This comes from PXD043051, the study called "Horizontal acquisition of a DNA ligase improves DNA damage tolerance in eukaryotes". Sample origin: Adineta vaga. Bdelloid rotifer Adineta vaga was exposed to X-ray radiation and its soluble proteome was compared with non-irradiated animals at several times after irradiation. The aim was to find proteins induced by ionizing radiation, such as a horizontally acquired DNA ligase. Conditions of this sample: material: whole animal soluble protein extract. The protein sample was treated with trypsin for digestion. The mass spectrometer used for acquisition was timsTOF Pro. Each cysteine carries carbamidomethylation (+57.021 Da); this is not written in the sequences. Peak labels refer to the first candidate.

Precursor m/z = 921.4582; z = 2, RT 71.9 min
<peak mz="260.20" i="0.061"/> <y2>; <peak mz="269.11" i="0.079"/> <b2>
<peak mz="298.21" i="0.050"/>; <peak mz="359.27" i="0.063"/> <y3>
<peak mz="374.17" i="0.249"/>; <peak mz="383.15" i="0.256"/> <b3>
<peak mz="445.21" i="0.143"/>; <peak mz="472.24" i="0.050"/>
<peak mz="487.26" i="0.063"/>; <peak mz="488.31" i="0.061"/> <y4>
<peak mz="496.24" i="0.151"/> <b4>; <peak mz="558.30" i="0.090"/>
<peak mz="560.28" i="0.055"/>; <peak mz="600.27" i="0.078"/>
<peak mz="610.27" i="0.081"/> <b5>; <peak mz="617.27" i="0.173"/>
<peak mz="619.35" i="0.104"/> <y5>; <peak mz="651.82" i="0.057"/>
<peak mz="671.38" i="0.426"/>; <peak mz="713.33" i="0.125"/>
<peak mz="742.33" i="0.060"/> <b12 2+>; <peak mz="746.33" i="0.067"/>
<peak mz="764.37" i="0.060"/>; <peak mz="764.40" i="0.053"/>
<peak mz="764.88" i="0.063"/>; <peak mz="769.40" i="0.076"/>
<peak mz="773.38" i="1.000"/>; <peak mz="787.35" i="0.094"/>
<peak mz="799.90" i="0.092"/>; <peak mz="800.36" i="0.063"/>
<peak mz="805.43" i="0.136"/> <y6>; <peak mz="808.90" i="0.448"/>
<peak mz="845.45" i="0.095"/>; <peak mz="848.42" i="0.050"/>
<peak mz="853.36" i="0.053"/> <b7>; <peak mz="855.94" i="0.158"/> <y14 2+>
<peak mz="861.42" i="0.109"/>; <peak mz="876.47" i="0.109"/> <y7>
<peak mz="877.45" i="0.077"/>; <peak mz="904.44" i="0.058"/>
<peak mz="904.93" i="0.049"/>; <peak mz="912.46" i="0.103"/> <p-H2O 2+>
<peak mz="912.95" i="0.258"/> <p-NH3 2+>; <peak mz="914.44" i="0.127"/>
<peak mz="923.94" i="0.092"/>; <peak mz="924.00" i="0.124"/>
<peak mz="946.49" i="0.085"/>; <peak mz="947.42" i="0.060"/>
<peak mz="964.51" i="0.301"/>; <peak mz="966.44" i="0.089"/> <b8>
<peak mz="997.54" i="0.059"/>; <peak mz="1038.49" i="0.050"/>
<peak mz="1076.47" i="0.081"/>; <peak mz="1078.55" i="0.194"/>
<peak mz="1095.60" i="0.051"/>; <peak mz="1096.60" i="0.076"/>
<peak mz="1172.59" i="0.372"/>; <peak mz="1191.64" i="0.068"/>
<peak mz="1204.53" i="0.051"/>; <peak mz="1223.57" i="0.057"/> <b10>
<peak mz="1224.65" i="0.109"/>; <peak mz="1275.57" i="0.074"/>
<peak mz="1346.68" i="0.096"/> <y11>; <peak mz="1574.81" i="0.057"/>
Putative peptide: MHNINNELAWMEVLK (confident, 99%)
Molecular formula: C81H128N22O23S2
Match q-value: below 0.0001
Precursor neutral mass: 1840.902 Da